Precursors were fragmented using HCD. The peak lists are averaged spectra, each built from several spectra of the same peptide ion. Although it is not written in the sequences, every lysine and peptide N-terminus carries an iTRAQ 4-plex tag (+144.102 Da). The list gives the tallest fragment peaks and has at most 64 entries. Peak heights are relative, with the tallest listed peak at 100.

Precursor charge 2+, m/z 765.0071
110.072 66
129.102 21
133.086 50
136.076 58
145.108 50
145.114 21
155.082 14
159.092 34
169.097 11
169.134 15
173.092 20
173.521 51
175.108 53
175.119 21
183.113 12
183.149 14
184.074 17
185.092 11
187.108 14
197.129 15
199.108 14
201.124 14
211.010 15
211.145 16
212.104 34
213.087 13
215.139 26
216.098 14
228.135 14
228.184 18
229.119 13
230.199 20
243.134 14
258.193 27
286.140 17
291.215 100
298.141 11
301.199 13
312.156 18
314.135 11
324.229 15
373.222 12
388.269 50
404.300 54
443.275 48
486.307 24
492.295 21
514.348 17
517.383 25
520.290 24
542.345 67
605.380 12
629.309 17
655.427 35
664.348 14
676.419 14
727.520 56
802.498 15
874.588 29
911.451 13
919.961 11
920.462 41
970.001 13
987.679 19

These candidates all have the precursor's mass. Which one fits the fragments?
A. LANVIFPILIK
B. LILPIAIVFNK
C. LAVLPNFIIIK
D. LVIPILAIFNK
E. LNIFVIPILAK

LANVIFPILIK (A). Looking at matched b and y ions, we get 11 for A, 2 for B, 4 for C, 2 for D and 2 for E.

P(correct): 0.99
Annotation:
- cleaved tag, 145.108
- a1, 230.199
- b1, 258.193
- y1, 291.215
- int(PIL), 324.229
- y2, 404.300
- b3, 443.275
- a4, 514.348
- y3, 517.383
- b4, 542.345
- b5, 655.427
- y5, 727.520
- b6, 802.498
- y6, 874.588
- y7, 987.679